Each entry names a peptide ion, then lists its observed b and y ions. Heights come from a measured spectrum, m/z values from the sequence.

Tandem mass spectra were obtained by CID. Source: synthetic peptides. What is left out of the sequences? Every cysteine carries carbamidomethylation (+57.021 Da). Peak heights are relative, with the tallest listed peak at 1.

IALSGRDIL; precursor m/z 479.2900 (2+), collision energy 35
185.128 = 0.44 "b2"
245.186 = 0.03 "y2"
298.213 = 0.22 "b3"
299.687 = 0.02 "b6²⁺"
357.201 = 0.15 "b7²⁺"
385.245 = 0.12 "b4"
387.229 = 0.71 "y7²⁺"
413.743 = 0.65 "b8²⁺"
422.748 = 0.17 "y8²⁺"
442.266 = 0.07 "b5"
516.314 = 0.02 "y4"
573.336 = 0.34 "y5"
660.367 = 0.71 "y6"
713.394 = 0.16 "b7"
773.452 = 1.00 "y7"
826.478 = 0.39 "b8"
844.489 = 0.13 "y8"

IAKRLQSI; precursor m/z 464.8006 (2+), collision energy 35
185.128 = 0.08 "b2"
219.134 = 0.11 "y2"
313.223 = 0.01 "b3"
347.193 = 0.09 "y3"
355.737 = 0.08 "b6²⁺"
372.740 = 0.32 "y6²⁺"
399.253 = 0.17 "b7²⁺"
408.259 = 1.00 "y7²⁺"
469.325 = 0.02 "b4"
582.409 = 0.05 "b5"
616.378 = 0.11 "y5"
710.467 = 0.20 "b6"
744.473 = 0.24 "y6"
797.499 = 0.05 "b7"
815.510 = 0.11 "y7"

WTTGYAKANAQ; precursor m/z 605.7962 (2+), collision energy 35
218.114 = 0.05 "y2"
288.134 = 0.20 "b2"
332.156 = 0.03 "y3"
383.198 = 0.02 "y7²⁺"
389.182 = 0.03 "b3"
403.194 = 0.09 "y4"
404.703 = 0.02 "b7²⁺"
411.709 = 0.02 "y8²⁺"
440.222 = 0.03 "b8²⁺"
446.203 = 0.04 "b4"
462.233 = 0.08 "y9²⁺"
497.243 = 0.03 "b9²⁺"
512.757 = 0.05 "y10²⁺"
531.289 = 0.22 "y5"
532.762 = 0.09 "b10²⁺"
680.304 = 0.08 "b6"
765.389 = 0.18 "y7"
808.399 = 0.09 "b7"
822.410 = 0.36 "y8"
879.436 = 0.05 "b8"
923.458 = 1.00 "y9"
993.479 = 0.13 "b9"
1024.506 = 0.08 "y10"
1064.516 = 0.32 "b10"

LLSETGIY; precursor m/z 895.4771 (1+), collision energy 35
443.250 = 0.04 "b4"
453.234 = 0.09 "y4"
544.298 = 0.07 "b5"
582.277 = 0.06 "y5"
601.319 = 0.29 "b6"
669.309 = 0.21 "y6"
714.403 = 1.00 "b7"

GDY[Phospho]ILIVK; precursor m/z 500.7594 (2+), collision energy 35
147.113 = 0.06 "y1"
173.056 = 0.05 "b2"
246.181 = 0.40 "y2"
359.265 = 0.52 "y3"
414.735 = 0.05 "y6²⁺"
416.085 = 0.41 "b3"
472.349 = 0.61 "y4"
529.169 = 0.19 "b4"
585.433 = 0.25 "y5"
642.253 = 0.31 "b5"
755.338 = 1.00 "b6"
828.463 = 0.42 "y6"
854.406 = 0.17 "b7"

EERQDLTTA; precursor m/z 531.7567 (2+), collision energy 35
191.103 = 0.52 "y2"
292.150 = 0.30 "y3"
405.234 = 0.06 "y4"
415.194 = 0.04 "b3"
436.709 = 0.12 "b7²⁺"
487.233 = 0.80 "b8²⁺"
520.261 = 0.04 "y5"
543.252 = 0.04 "b4"
658.279 = 0.08 "b5"
771.363 = 0.54 "b6"
804.421 = 0.08 "y7"
872.411 = 1.00 "b7"

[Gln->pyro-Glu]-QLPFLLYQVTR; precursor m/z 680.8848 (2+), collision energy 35
276.167 = 0.08 "y2"
322.176 = 0.03 "b3"
333.682 = 0.01 "y5²⁺"
375.235 = 0.09 "y3"
390.224 = 0.02 "y6²⁺"
469.245 = 0.19 "b4"
503.294 = 0.23 "y4"
520.300 = 0.02 "y8²⁺"
568.827 = 0.64 "y9²⁺"
582.329 = 0.66 "b5"
625.369 = 0.06 "y10²⁺"
666.357 = 1.00 "y5"
695.413 = 0.39 "b6"
779.441 = 0.26 "y6"
858.476 = 0.20 "b7"
892.525 = 0.06 "y7"
986.535 = 0.03 "b8"
1085.603 = 0.12 "b9"
1186.651 = 0.09 "b10"

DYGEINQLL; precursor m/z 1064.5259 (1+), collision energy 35
465.162 = 0.03 "b4"
487.287 = 0.05 "y4"
578.246 = 0.04 "b5"
600.372 = 0.02 "y5"
692.289 = 0.04 "b6"
786.436 = 0.08 "y7"
820.347 = 0.28 "b7"
933.431 = 1.00 "b8"